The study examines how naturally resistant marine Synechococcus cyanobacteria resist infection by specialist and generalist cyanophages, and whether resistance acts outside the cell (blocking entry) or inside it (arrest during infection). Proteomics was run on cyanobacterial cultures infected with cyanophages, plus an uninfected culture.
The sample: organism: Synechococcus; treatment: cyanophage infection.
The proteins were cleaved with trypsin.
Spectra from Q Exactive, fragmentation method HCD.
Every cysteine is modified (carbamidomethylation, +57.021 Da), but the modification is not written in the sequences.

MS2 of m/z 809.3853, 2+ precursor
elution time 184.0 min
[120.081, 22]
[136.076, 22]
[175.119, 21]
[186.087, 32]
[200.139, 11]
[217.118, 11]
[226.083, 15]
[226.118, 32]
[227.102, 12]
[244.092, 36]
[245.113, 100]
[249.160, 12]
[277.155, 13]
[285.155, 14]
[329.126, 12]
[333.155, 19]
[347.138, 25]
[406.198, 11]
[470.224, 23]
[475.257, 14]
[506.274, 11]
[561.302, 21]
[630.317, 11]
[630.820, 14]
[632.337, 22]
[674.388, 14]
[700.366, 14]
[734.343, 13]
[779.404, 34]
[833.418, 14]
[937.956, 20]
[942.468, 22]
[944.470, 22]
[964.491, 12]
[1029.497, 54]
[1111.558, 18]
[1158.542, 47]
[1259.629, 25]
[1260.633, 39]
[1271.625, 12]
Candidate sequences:
1. MTNLESYFASGELR | 0.99
Formula: C70H108N18O24S
Calculated mass: 1616.7505 Da
Explained intensity: 35%
Bonds covered: 8 of 13
Measured neutral mass: 1616.756 Da
Order not fixed by the main ion series: M1-N3, S10-L13
Fragment assignments: 120.08 immonium F, 136.08 immonium Y, 175.12 y1, 329.13 b3-H2O, 347.14 b3, 561.30 y5, 632.34 y6, 779.40 y7, 942.47 y8, 1029.50 y9, 1158.54 y10, 1271.63 y11